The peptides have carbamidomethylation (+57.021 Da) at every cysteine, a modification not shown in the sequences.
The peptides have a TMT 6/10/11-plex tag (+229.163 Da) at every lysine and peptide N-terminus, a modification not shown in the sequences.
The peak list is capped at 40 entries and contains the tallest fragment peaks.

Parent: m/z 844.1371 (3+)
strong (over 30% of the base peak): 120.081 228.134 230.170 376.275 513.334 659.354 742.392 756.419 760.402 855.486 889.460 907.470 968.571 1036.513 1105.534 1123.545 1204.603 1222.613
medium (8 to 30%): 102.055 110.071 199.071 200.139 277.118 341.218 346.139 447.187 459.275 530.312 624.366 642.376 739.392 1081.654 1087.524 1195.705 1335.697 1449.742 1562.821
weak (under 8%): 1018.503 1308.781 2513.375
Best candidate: TQAETFESVLNILVNEHK
How sure: 0.99
PTMs: only the fixed ones
Molecular formula: C107[13C]8H186N26[15N]2O35
Monoisotopic mass: 2529.3844 Da
Error: +2.0 ppm
Cleavages seen: 16 of 17
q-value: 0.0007
Protein: Rab-GAP TBC domain-containing protein (NEMVEDRAFT_v1g224981, A7TBV9)
Position in protein: 26-43
Identified fragments: 376.275 [y1 +K] | 513.334 [y2 +H] | 642.376 [y3 +E] | 756.419 [y4 +N] | 855.486 [y5 +V] | 968.571 [y6 +L] | 1081.654 [y7 +I] | 1195.705 [y8 +N] | 1308.781 [y9 +L] | 459.275 [b2 +TQ] | 530.312 [b3 +A] | 659.354 [b4 +E] | 760.402 [b5 +T] | 907.470 [b6 +F] | 1036.513 [b7 +E] | 1123.545 [b8 +S] | 1222.613 [b9 +V] | 1335.697 [b10 +L] | 1449.742 [b11 +N] | 1562.821 [b12 +I] | 624.366 [y3-H2O] | 739.392 [y4-NH3] | 742.392 [b5-H2O] | 889.460 [b6-H2O] | 1018.503 [b7-H2O] | 1105.534 [b8-H2O] | 1204.603 [b9-H2O] | 200.139 [internal LN-CO] | 228.134 [internal LN] | 277.118 [internal FE] | 341.218 [internal LNI] | 102.055 [Imm-E] | 110.071 [Imm-H] | 120.081 [Imm-F] | 230.170 [whole tag]

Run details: organism=Nematostella vectensis. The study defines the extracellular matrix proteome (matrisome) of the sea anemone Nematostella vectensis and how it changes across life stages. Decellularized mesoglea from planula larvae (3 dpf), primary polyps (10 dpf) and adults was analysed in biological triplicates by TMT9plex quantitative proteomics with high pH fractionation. Enzyme used for proteolysis: trypsin. Data were collected on Q Exactive.